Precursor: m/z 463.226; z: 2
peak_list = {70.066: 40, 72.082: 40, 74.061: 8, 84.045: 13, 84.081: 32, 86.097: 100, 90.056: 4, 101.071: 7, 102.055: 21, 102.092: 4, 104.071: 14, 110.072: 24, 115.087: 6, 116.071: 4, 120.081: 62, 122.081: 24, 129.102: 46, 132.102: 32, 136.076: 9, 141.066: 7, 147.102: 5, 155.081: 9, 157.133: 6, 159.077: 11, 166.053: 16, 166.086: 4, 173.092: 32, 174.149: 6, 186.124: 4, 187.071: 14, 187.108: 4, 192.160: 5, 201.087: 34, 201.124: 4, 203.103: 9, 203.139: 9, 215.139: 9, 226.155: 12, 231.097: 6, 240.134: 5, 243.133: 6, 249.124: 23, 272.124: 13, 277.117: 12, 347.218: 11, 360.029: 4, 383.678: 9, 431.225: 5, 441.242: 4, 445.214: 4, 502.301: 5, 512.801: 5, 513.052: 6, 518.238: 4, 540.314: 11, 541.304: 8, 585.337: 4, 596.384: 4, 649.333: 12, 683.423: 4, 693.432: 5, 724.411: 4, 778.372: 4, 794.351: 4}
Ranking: {"FEM(+15.99)NGKAL": "favoured, 65%", "FEGKNM(+15.99)AL": "outside chance, 35%"}
Neutral mass: 924.437 Da
Interpreted peaks under the best match:
| m/z | ion |
|---|---|
| 132.102 | y1 |
| 203.139 | y2 |
| 502.301 | y5 |
| 649.333 | y6 |
| 778.372 | y7 |
| 277.117 | b2 |
| 794.351 | b7 |
| 585.337 | y6-CH4SO |
| 249.124 | a2 |
| 431.225 | parent-CH4SO(2+) |
| 84.045 | imm. E-H2O |
| 84.081 | imm. K-NH3 |
| 86.097 | imm. L/I |
| 102.055 | imm. E |
| 120.081 | imm. F |

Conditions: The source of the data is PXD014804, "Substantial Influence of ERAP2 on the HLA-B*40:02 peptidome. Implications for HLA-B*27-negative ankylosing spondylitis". Species of origin: Homo sapiens. Sample conditions: strain: HMy2.C1R transfected with HLA-B*40:02; material: B lymphoblastoid cells; extract: HLA class I-bound peptides (W6/32 immunoaffinity, acid elution). Data were acquired on peptides that had not been treated with a protease. Precursors were fragmented using HCD; instrument: Q Exactive.